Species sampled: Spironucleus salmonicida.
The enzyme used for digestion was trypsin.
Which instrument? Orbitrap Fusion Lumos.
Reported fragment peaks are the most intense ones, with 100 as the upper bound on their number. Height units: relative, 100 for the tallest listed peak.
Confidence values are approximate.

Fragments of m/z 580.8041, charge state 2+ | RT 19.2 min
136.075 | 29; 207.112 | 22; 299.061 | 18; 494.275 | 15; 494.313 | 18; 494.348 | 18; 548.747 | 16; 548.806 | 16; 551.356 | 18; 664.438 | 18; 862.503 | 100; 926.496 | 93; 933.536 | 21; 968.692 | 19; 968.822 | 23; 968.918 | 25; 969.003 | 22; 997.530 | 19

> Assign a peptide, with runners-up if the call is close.
  YADM[+15.9949]IYLKK (99%)

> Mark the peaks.
Y immonium 136.08, a2+ 207.11, prec-CH4SO++ 548.81, y4+ 551.36, y5+ 664.44, y7-CH4SO+ 862.50, y7+ 926.50, y8-CH4SO+ 933.54, y8+ 997.53

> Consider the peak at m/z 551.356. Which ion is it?
That's y4+ at m/z 551.356, in other words the last 4 residues (YLKK), charge 1+.